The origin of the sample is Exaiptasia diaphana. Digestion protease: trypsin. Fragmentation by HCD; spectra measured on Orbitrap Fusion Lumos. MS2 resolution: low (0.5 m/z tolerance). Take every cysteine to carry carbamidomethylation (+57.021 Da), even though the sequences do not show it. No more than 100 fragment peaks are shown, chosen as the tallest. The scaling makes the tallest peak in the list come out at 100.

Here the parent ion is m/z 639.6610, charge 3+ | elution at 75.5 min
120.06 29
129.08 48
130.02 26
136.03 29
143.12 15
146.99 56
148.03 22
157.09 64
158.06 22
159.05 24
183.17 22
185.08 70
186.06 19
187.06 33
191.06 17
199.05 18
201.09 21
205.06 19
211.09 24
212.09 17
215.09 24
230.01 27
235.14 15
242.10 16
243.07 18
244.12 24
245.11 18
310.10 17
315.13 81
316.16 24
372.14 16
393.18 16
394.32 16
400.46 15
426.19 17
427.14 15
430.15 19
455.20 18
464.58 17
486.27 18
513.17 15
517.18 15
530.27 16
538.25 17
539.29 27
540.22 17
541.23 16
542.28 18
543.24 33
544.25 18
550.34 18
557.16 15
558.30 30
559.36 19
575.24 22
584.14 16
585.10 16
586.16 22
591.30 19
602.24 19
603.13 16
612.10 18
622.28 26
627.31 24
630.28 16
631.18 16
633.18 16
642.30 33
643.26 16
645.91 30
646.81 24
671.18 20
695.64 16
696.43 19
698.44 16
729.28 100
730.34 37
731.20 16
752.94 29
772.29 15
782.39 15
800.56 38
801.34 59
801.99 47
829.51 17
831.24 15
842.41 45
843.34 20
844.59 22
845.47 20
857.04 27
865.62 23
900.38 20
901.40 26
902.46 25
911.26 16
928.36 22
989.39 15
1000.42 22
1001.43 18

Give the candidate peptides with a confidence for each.
LTNNDIEQM[Oxidation]ISVLDPAK (99%)

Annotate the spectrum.
  129.08 y(1)-H2O
  146.99 y(1)
  187.06 a(2)
  201.09 y(2)-NH3
  215.09 b(2)
  315.13 y(3)
  430.15 y(4)
  538.25 b(9)++
  543.24 y(5)
  642.30 y(6)
  643.26 y(6) iso1
  671.18 b(6)
  729.28 y(7)
  730.34 y(7) iso1
  801.99 b(14)++
  842.41 y(8)
  843.34 y(8) iso1
  928.36 b(8)
  989.39 y(9)

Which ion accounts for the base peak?
The annotation at m/z 729.28 is y(7), which stands for the last 7 residues (SVLDPAK), charge 1+.

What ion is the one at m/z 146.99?
m/z 146.99 represents y(1), namely the last residue (K), charge 1+.

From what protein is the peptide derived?
EF-hand domain-containing protein (A0A913YXA9), residues 120 to 136.